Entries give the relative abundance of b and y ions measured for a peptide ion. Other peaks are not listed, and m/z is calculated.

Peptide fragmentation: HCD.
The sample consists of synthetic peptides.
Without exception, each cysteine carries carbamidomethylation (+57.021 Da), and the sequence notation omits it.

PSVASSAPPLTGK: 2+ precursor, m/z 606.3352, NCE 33
147.113 = 214 <y1>; 185.092 = 532 <b2>; 204.134 = 95 <y2>; 284.160 = 315 <b3>; 305.182 = 164 <y3>; 355.198 = 205 <b4>;
442.230 = 47 <b5>; 515.319 = 79 <y5>; 529.262 = 52 <b6>; 600.299 = 61 <b7>; 612.372 = 999 <y6>; 683.409 = 135 <y7>;
770.441 = 205 <y8>; 794.404 = 89 <b9>; 857.473 = 456 <y9>; 928.510 = 408 <y10>; 1027.578 = 105 <y11>; 1114.610 = 212 <y12>

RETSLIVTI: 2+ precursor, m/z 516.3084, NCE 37
132.102 = 212 <y1>; 233.150 = 501 <y2>; 286.151 = 13 <b2>; 332.218 = 8 <y3>; 350.703 = 3 <b6++>; 387.199 = 9 <b3>;
450.761 = 12 <b8++>; 474.231 = 94 <b4>; 587.315 = 762 <b5>; 700.399 = 999 <b6>; 799.467 = 317 <b7>; 900.515 = 45 <b8>

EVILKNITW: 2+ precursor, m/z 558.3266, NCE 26
205.097 = 999 <y1>; 229.118 = 484 <b2>; 306.145 = 547 <y2>; 342.202 = 164 <b3>; 387.729 = 9 <y6++>; 405.758 = 9 <b7++>;
419.229 = 9 <y3>; 444.271 = 154 <y7++>; 455.286 = 55 <b4>; 456.282 = 41 <b8++>; 493.805 = 7 <y8++>; 533.272 = 27 <y4>;
661.367 = 423 <y5>; 697.424 = 46 <b6>; 774.451 = 512 <y6>; 810.508 = 180 <b7>; 887.535 = 604 <y7>; 911.556 = 276 <b8>;
986.603 = 11 <y8>

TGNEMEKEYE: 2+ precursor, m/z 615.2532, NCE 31
148.060 = 999 <y1>; 159.076 = 568 <b2>; 273.119 = 438 <b3>; 311.124 = 718 <y2>; 402.162 = 377 <b4>; 460.195 = 103 <b8++>;
533.202 = 134 <b5>; 536.219 = 26 <y8++>; 541.727 = 32 <b9++>; 568.261 = 563 <y4>; 662.245 = 134 <b6>; 697.304 = 595 <y5>;
790.340 = 108 <b7>; 828.344 = 782 <y6>; 919.383 = 731 <b8>; 957.387 = 249 <y7>; 1071.430 = 147 <y8>; 1082.446 = 199 <b9>;
1128.451 = 153 <y9>

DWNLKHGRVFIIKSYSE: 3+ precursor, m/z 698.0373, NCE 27
148.060 = 999 <y1>; 235.092 = 529 <y2>; 302.114 = 336 <b2>; 398.156 = 157 <y3>; 416.156 = 369 <b3>; 504.262 = 89 <b8++>;
613.283 = 284 <y5>; 627.331 = 106 <b10++>; 649.859 = 337 <y11++>; 683.873 = 239 <b11++>; 718.388 = 830 <y12++>; 726.367 = 203 <y6>;
740.415 = 295 <b12++>; 782.436 = 574 <y13++>; 804.462 = 129 <b13++>; 838.978 = 394 <y14++>; 847.978 = 199 <b14++>; 895.999 = 435 <y15++>;
929.510 = 188 <b15++>; 986.519 = 180 <y8>

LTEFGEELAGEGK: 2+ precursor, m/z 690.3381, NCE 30
147.113 = 170 <y1>; 204.134 = 315 <y2>; 215.139 = 532 <b2>; 333.177 = 52 <y3>; 344.182 = 237 <b3>; 390.198 = 423 <y4>;
461.235 = 361 <y5>; 491.250 = 39 <b4>; 518.751 = 90 <y10++>; 548.271 = 52 <b5>; 574.320 = 315 <y6>; 583.272 = 42 <y11++>;
633.796 = 47 <y12++>; 703.362 = 322 <y7>; 832.405 = 218 <y8>; 889.426 = 999 <y9>; 1036.495 = 718 <y10>; 1165.537 = 547 <y11>;
1266.585 = 147 <y12>